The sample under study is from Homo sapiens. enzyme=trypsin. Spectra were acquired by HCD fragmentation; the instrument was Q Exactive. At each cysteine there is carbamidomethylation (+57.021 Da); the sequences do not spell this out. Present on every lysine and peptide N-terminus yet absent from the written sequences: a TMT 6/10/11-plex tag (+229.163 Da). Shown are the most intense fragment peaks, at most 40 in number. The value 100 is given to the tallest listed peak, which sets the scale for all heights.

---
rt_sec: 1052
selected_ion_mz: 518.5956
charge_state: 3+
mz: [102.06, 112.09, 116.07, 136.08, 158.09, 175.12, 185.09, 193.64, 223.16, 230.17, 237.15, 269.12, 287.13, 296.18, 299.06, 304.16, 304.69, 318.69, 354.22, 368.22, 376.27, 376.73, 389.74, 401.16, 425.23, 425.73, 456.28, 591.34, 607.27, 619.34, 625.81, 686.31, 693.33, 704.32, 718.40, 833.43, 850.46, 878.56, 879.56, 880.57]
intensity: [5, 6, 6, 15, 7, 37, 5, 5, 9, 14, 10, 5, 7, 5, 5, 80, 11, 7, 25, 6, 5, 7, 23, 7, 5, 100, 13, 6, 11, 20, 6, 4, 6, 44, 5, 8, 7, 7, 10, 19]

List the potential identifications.
RSYVDPSTDER
Est. probability: 0.99
Also possible: none

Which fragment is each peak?
175.12 (y1 +R) | 304.16 (y2 +E) | 607.27 (y5 +STD) | 704.32 (y6 +P) | 193.64 (b1^2 +R) | 237.15 (b2^2 +S) | 318.69 (b3^2 +Y) | 368.22 (b4^2 +V) | 850.46 (b5 +D) | 425.73 (b5^2) | 625.81 (b9^2) | 158.09 (y1-NH3) | 287.13 (y2-NH3) | 686.31 (y6-H2O) | 456.28 (b2-NH3) | 619.34 (b3-NH3) | 718.40 (b4-NH3) | 833.43 (b5-NH3) | 185.09 (internal PS) | 401.16 (internal DPST) | 102.06 (immonium E) | 112.09 (immonium R-NH3) | 136.08 (immonium Y) | 230.17 (whole tag)

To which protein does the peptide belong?
Plectin (PLEC, Q15149), residues 3981 to 3991.

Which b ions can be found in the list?
b1, b2, b3, b4, b5 and b9.